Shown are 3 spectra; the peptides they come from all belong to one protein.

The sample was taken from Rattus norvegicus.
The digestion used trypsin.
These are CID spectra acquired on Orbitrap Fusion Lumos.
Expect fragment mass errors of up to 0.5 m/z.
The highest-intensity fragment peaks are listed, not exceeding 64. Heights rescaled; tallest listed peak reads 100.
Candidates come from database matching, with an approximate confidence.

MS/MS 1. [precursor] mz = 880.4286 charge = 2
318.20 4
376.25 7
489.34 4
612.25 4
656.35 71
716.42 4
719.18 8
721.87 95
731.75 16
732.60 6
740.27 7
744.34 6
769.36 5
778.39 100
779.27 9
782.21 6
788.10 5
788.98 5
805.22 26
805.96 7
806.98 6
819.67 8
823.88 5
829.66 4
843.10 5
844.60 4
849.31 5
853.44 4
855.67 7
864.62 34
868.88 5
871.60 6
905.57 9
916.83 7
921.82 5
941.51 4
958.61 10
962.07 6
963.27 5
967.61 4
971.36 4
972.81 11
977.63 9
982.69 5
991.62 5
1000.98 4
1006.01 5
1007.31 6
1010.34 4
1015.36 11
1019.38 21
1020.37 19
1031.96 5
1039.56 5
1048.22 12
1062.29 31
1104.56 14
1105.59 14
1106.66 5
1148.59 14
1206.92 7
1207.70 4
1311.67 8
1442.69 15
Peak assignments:
318.20 y2
612.25 y4
740.27 y5
853.44 y6
778.39 b5
1148.59 b8
1311.67 b9
1442.69 b10
871.60 prec-H2O(2+)
779.27 b5 isotope
Best hit: [+229.1629]-NFTGEEIQYMLW
Confidence in the match: 99%

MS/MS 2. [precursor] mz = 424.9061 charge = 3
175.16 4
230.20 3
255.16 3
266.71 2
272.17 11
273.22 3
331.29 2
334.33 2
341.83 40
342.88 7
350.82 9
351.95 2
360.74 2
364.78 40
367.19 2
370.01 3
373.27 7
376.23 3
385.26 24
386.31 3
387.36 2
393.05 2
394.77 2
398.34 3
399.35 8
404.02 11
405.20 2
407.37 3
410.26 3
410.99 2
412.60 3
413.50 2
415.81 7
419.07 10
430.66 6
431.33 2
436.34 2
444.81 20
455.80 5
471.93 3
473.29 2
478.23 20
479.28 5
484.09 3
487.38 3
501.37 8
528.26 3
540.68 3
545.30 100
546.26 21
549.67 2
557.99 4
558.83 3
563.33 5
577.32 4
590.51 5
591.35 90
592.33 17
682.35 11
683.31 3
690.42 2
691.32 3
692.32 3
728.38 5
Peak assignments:
175.16 y1
272.17 y2
385.26 y3
545.30 y4
682.35 y5
341.83 y5(2+)
398.34 y6(2+)
478.23 b2
591.35 b3
728.38 b4
364.78 b4(2+)
444.81 b5(2+)
501.37 b6(2+)
255.16 y2-NH3
367.19 y3-H2O
563.33 a3
419.07 prec-H2O(3+)
386.31 y3 isotope
479.28 b2 isotope
546.26 y4 isotope
592.33 b3 isotope
683.31 y5 isotope
Best hit: [+229.1629]-TFLHC[+57.0215]LPR
Confidence in the match: 99%

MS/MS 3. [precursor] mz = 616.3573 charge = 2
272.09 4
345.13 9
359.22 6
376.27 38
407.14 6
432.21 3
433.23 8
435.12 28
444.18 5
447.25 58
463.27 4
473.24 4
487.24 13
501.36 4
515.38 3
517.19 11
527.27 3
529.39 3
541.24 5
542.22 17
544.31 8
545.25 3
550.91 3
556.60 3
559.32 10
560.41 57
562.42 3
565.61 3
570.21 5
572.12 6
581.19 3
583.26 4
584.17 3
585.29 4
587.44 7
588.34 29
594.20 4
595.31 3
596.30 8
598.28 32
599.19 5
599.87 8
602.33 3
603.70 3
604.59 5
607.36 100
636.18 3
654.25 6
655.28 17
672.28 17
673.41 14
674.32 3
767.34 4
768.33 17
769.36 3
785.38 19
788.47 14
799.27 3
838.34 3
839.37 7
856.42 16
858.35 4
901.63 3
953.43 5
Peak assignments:
376.27 y1
447.25 y2
560.41 y3
673.41 y4
788.47 y5
901.63 y6
444.18 b4
559.32 b5
672.28 b6
785.38 b7
856.42 b8
359.22 y1-NH3
541.24 b5-H2O
542.22 b5-NH3
654.25 b6-H2O
655.28 b6-NH3
767.34 b7-H2O
768.33 b7-NH3
838.34 b8-H2O
839.37 b8-NH3
607.36 prec-H2O(2+)
674.32 y4 isotope
769.36 b7-NH3 isotope
Best hit: QSDLDILAK[+229.1629]
Confidence in the match: 99%

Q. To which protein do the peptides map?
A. Ornithine transcarbamylase, mitochondrial (Otc, P00481).

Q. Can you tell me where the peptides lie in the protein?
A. NFTGEEIQYMLW (47-58), QSDLDILAK (145-153), TFLHCLPR (299-306).

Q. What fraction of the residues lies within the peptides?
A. 8% coverage, from 29 of 354 residues.